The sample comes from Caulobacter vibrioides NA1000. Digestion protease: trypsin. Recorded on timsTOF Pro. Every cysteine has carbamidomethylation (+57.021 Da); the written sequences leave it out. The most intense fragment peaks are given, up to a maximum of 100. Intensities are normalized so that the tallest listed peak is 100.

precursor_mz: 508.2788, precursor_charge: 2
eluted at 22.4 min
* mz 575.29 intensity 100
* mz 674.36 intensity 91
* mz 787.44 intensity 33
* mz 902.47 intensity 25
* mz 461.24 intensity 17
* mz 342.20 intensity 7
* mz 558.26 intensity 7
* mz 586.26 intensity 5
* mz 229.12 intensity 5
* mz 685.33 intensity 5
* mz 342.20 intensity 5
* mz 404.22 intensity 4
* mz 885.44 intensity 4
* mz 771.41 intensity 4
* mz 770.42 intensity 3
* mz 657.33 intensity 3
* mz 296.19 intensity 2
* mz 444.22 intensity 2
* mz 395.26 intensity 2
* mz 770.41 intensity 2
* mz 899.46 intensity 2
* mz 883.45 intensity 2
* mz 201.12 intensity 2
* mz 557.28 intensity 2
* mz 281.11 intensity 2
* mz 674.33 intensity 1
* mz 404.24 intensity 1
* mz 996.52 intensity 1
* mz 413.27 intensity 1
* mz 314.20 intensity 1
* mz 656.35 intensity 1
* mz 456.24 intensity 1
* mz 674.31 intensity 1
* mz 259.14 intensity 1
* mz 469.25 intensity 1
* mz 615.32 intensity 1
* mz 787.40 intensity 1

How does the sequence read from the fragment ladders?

The precursor at m/z 508.2788, charge 2+, has a neutral mass of 1014.543 Da.

From a start of water plus a proton (19.018), the y ions read from the C-terminal end:
y(n) 404.22: +385.20 = an unassigned stretch
y(n) 461.24: +57.02 = G
y(n) 575.29: +114.05 = N
y(n) 674.36: +99.07 = V
y(n) 787.44: +113.08 = L/I
y(n) 902.47: +115.03 = D
The last y ion falls 113.08 short of MH+, which corresponds to L/I

b series, N-terminal end first, starting from the mass of a proton (1.007):
b2 229.12: +228.11 = possibly D + L/I, or E + V, or M + P
b3 342.20: +113.08 = L/I

Result: LDLVNG[gap 385.20], incomplete where a mass is shown. L is written for L/I.

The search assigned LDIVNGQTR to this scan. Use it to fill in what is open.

Gap 385.20 -> QTR (385.207)
Peptide mass: 1014.546 Da (calculated).

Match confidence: 99%
Annotation: y5 = 575.29, y6 = 674.36, y7 = 787.44, y8 = 902.47, y4 = 461.24, b3 = 342.20, y5-NH3 = 558.26, b2 = 229.12, y3 = 404.22, y8-NH3 = 885.44, y7-NH3 = 770.42, y6-NH3 = 657.33, y4-NH3 = 444.22, a2 = 201.12, y5-H2O = 557.28, a3 = 314.20, y2-NH3 = 259.14